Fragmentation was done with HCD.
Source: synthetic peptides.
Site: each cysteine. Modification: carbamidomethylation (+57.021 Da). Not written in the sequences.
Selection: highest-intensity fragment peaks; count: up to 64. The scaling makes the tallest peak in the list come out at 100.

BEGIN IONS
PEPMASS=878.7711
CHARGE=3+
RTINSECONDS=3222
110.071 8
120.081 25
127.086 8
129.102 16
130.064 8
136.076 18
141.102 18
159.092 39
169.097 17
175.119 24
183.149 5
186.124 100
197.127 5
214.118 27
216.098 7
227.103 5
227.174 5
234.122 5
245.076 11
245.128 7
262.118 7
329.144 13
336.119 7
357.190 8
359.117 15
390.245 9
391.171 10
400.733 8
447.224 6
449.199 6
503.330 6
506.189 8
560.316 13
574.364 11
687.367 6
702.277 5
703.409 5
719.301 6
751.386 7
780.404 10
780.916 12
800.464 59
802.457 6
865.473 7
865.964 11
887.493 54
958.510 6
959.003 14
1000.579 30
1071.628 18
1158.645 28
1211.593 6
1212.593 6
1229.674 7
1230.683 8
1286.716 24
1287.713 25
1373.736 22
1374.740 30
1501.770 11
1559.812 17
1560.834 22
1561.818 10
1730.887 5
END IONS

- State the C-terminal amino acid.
  Arginine, R.

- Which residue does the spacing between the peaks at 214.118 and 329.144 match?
  Peak-to-peak difference 115.026; matches aspartate (D), residue mass 115.027.

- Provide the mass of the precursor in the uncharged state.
  Taking the proton mass 1.00728 off the m/z and then multiplying by 3 gives 2633.291 Da.

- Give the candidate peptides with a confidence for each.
  NVDENFWGIWSGASALSPEALSKR (confidence 0.99)

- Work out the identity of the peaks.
  120.081 imm F; 159.092 imm W; 175.119 y1+; 186.124 a2+; 214.118 b2+; 216.098 int(SGA); 227.103 int(PE); 234.122 int(NF-CO); 245.076 int(DE); 262.118 int(NF); 329.144 b3+; 357.190 int(WGI); 359.117 int(DEN); 390.245 y3+; 400.733 y7++; 503.330 y4+; 506.189 int(DENF); 574.364 y5+; 687.367 y14++; 702.277 b6-NH3+; 703.409 y6+; 719.301 b6+; 780.404 y15++; 800.464 y7+; 865.473 y17++; 887.493 y8+; 958.510 y18++; 1000.579 y9+; 1071.628 y10+; 1158.645 y11+; 1229.674 y12+; 1230.683 y12+ isotope; 1286.716 y13+; 1287.713 y13+ isotope; 1373.736 y14+; 1374.740 y14+ isotope; 1559.812 y15+

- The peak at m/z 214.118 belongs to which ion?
  Peak at m/z 214.118, assigned b2+: the first 2 residues (NV), charge 1+.

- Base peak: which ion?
  The peak at m/z 186.124 is a2+: the first 2 residues (NV), charge 1+, minus CO.